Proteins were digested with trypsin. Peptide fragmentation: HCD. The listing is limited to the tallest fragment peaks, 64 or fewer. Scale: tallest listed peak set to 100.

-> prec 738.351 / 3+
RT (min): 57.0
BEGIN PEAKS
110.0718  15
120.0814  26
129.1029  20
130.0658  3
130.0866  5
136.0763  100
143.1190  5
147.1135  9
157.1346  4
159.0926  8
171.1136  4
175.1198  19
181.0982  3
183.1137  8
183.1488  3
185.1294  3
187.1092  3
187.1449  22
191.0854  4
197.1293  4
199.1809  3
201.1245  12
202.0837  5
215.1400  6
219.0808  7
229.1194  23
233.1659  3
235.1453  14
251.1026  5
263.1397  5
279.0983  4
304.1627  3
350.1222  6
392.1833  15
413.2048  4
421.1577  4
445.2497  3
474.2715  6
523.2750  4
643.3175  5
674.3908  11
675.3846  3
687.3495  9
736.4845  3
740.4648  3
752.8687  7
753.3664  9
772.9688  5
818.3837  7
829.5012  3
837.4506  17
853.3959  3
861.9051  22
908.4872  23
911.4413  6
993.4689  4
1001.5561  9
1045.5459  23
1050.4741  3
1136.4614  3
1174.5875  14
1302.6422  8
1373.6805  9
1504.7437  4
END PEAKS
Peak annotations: 175.1198 -> y1 +R, 304.1627 -> y2 +E, 474.2715 -> y4 +AV, 674.3908 -> y6 +SL, 837.4506 -> y7 +Y, 908.4872 -> y8 +A, 1045.5459 -> y9 +H, 523.2750 -> y9²⁺, 1174.5875 -> y10 +E, 1302.6422 -> y11 +Q, 1373.6805 -> y12 +A, 687.3495 -> y12²⁺, 1504.7437 -> y13 +M, 752.8687 -> y13²⁺, 818.3837 -> y14²⁺ +M, 861.9051 -> y15²⁺ +S, 911.4413 -> y16²⁺ +V, 1050.4741 -> y18²⁺ +DY, 229.1194 -> b2 +LD, 392.1833 -> b3 +Y, 643.3175 -> y11-NH3²⁺, 853.3959 -> y15-NH3²⁺, 201.1245 -> a2, 143.1190 -> int AV-CO, 157.1346 -> int LA-CO, 171.1136 -> int AV, 185.1294 -> int LA, 187.1092 -> int VS, 191.0854 -> int SM-CO, 219.0808 -> int SM, 235.1453 -> int YV-CO, 251.1026 -> int YS, 263.1397 -> int YV, 279.0983 -> int DY, 350.1222 -> int SMM, 421.1577 -> int SMMA, 110.0718 -> immonium H, 136.0763 -> immonium Y, 753.3664 -> y13²⁺ isotope
Top candidate: LDYVSMMAQEHAYSLAVER - 0.99
Monoisotopic mass: 2212.0293 Da
Explained intensity: 72%
Backbone bonds with an ion: 16 of 18
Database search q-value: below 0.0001
Precursor neutral mass: 2212.031 Da
Residues the ladder does not order: S14-L15, A16-V17